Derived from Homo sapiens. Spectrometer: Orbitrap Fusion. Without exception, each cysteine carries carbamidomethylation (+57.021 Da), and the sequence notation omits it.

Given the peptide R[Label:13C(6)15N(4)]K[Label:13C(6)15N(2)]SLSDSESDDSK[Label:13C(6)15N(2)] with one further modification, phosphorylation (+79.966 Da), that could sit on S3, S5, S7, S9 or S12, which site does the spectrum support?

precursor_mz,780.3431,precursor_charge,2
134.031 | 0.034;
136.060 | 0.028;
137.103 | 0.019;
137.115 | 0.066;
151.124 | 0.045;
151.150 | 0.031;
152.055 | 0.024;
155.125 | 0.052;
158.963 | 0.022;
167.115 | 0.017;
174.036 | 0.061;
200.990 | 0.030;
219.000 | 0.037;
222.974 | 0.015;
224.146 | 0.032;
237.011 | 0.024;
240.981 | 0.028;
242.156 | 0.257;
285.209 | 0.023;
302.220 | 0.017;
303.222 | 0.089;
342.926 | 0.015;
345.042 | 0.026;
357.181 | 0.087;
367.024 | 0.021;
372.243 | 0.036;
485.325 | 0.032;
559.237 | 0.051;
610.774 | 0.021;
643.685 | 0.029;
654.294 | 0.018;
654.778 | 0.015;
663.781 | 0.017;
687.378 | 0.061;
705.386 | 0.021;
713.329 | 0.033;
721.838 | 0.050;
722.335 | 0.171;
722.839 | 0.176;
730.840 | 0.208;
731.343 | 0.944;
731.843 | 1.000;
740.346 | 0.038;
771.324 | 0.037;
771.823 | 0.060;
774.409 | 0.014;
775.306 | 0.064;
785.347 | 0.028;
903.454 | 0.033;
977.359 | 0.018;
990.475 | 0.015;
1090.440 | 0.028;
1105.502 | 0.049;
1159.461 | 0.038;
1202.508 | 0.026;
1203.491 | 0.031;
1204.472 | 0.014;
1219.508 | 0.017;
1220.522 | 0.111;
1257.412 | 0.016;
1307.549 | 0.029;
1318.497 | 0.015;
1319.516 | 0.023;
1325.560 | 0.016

Site = S3; peptide = R[Label:13C(6)15N(4)]K[Label:13C(6)15N(2)]S[Phospho]LSDSESDDSK[Label:13C(6)15N(2)]. The signal assigned to y9 at 977.359 and y10 at 1090.440 is compatible with S3 and not with S5. The signal assigned to y7 at 775.306, b6 at 785.347 and y10 at 1090.440 is compatible with S3 and not with S7. Checked against y5 at 559.237, y7 at 775.306 and y10 at 1090.440: S3 fits, no fit for S9.

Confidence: 0.99
Ion assignments:
137.115  y1-H2O
155.125  y1
224.146  y2-H2O
242.156  y2
285.209  b2-H2O
303.222  b2
357.181  y3
372.243  b3-H3PO4
485.325  b4-H3PO4
559.237  y5
610.774  b11-H3PO4²⁺
654.294  b12-H3PO4²⁺
687.378  b6-H3PO4
731.343  precursor-H3PO4²⁺
731.843  precursor-H3PO4²⁺+i
771.324  precursor-H2O²⁺
771.823  precursor-NH3²⁺
774.409  b7-H3PO4
775.306  y7
785.347  b6
903.454  b8-H3PO4
977.359  y9
990.475  b9-H3PO4
1090.440  y10
1105.502  b10-H3PO4
1159.461  y11-H3PO4
1203.491  b10
1220.522  b11-H3PO4
1307.549  b12-H3PO4
1318.497  b11
1319.516  b11+i